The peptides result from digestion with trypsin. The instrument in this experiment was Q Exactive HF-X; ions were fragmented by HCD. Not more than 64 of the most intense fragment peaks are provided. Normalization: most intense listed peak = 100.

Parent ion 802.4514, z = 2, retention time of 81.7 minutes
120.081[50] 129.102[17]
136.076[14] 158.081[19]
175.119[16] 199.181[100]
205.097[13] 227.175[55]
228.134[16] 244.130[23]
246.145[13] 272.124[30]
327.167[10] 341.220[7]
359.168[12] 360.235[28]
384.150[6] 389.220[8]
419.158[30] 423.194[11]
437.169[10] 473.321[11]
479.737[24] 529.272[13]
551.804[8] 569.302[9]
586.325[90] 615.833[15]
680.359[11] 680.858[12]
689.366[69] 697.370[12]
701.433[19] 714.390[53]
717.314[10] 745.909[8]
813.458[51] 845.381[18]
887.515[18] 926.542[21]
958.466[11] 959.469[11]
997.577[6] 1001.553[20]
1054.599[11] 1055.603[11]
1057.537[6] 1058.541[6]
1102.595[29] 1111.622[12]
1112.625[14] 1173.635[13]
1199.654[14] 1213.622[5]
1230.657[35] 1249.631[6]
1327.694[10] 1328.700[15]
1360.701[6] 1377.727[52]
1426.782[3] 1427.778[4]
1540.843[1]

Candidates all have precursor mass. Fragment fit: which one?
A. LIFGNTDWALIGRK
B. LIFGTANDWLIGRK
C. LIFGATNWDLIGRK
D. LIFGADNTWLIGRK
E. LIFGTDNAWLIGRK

The peptide is LIFGATNWDLIGRK (C).

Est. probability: 99%
Assignments: 120.08 imm(F); 129.10 y1-H2O; 199.18 a2; 205.10 int(FG); 227.18 b2; 360.24 y3; 389.22 int(IFGA); 473.32 y4; 551.80 y9^2+; 615.83 y11^2+; 680.36 y12-H2O^2+; 680.86 y12-NH3^2+; 689.37 y12^2+; 701.43 y6; 745.91 y13^2+; 887.52 y7; 1001.55 y8; 1102.60 y9; 1173.64 y10; 1213.62 y11-NH3; 1230.66 y11; 1360.70 y12-NH3; 1377.73 y12